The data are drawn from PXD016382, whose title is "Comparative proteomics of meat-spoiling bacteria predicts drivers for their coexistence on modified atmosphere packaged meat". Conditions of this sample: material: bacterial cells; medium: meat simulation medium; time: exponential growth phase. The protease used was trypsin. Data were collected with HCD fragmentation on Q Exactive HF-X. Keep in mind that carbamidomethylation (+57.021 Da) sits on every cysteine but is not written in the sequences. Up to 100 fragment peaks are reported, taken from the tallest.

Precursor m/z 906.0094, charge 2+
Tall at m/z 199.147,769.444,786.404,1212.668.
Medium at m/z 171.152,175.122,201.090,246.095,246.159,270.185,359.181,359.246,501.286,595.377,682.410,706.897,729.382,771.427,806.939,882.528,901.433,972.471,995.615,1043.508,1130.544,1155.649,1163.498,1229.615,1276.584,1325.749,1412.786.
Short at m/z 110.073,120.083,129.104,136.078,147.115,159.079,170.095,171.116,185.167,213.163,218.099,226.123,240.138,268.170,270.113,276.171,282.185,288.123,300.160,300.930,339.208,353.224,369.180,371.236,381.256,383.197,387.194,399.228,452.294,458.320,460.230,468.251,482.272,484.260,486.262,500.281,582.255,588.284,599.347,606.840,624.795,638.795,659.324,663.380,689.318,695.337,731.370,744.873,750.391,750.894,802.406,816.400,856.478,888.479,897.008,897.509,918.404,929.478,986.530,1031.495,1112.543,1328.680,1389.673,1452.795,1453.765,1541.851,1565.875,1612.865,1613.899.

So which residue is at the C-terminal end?
Arginine (R).

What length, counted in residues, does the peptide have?
It contains 17 residues.

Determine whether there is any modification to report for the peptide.
No reportable modification.

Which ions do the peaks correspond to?
175.122 y1 +R, 246.159 y2 +A, 359.246 y3 +I, 458.320 y4 +V, 595.377 y5 +H, 682.410 y6 +S, 769.444 y7 +S, 882.528 y8 +L, 995.615 y9 +L, 1155.649 y10 +C, 1212.668 y11 +G, 606.840 y11 2+, 1325.749 y12 +L, 663.380 y12 2+, 1412.786 y13 +S, 706.897 y13 2+, 1541.851 y14 +E, 771.427 y14 2+, 1612.865 y15 +A, 806.939 y15 2+, 856.478 y16 2+ +V, 199.147 b2 +VV, 270.185 b3 +A, 399.228 b4 +E, 486.262 b5 +S, 599.347 b6 +L, 816.400 b8 +GC, 929.478 b9 +L, 1565.875 b15, 468.251 b5-H2O, 171.152 a2, 371.236 a4, 897.008 precursor-H2O 2+, 171.116 int. VA, 185.167 int. VI-CO, 201.090 int. AE, 213.163 int. VI, 270.113 int. AES-H2O, 288.123 int. AES, 300.160 int. VAE, 387.194 int. VAES, 110.073 imm(H), 897.509 precursor-H2O 2+ iso1

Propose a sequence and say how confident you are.
1. VVAESLGCLLSSHVIAR 99%
Looks chimeric with: NMITGAAQM(+15.99)DGGILVVSAADGPMPQTR/3 at m/z 906.45, with 246.095 b2, 276.171 y2, 359.181 b3, 460.230 b4, 501.286 y4, 659.324 b7, 729.382 y6, 786.404 y7, 901.433 y8, 972.471 y9, 1043.508 y10, 1130.544 y11, 1163.498 b12, 1229.615 y12, 1276.584 b13, 1328.680 y13, 1389.673 b14